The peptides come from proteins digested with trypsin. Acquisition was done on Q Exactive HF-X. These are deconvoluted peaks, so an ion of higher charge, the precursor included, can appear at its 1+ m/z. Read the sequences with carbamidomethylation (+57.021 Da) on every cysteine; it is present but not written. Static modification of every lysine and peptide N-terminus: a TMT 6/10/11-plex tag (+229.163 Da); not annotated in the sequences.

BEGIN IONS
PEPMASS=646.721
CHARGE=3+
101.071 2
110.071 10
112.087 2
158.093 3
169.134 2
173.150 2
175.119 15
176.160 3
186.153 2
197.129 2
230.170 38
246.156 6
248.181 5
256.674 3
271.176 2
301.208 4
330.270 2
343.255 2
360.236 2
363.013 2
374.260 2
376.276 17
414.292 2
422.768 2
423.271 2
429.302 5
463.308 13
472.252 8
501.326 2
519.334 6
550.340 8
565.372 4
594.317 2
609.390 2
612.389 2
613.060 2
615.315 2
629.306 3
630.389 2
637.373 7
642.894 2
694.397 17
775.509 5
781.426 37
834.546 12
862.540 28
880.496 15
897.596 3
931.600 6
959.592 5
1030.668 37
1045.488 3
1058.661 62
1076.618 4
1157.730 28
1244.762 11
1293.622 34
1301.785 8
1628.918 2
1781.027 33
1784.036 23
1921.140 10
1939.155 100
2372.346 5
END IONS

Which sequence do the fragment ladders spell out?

For the precursor at m/z 646.721 in charge state 3+, the neutral mass is 1937.141 Da.

Series: y; read from: C-terminus; start: water plus a proton (19.018):
y1 376.276: +357.258 = K(+229.16)
y2 463.308: +87.032 = S
y3 550.340: +87.032 = S
y4 637.373: +87.033 = S
y5 694.397: +57.024 = G
y6 781.426: +87.029 = S
y7 880.496: +99.070 = V
y9 1076.618: +196.122 = a gap, perhaps P + V
The gap from the last y ion to the whole peptide (MH+) is 861.53, which corresponds to unidentified residues

b series, reading in from the N-terminus, initial value a proton (1.007):
b? 775.509: +774.502 = unidentified residues
b? 862.540: +87.031 = S
b? 959.592: +97.052 = P
b? 1058.661: +99.069 = V
b? 1157.730: +99.069 = V
b? 1244.762: +87.032 = S
b? 1301.785: +57.023 = G

That gives {774.502}SPVVSGSSSK; these steps do not settle the rest.

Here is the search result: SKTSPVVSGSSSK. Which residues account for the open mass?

774.502 = [TMT6plex]-SK[TMT6plex]T (calculated 774.501)
Whole peptide: calculated 1937.140 Da, measured 1937.141.

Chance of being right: 99%
Assigned peaks: 230.170 [tag ion], 376.276 [y(1)], 422.768 [b(4)-18^2+], 423.271 [b(4)-18^2+ iso1], 463.308 [y(2)], 550.340 [y(3)], 637.373 [y(4)], 694.397 [y(5)], 775.509 [b(3)], 781.426 [y(6)], 834.546 [a(4)], 862.540 [b(4)], 880.496 [y(7)], 931.600 [a(5)], 959.592 [b(5)], 1030.668 [a(6)], 1058.661 [b(6)], 1076.618 [y(9)], 1157.730 [b(7)], 1244.762 [b(8)], 1301.785 [b(9)]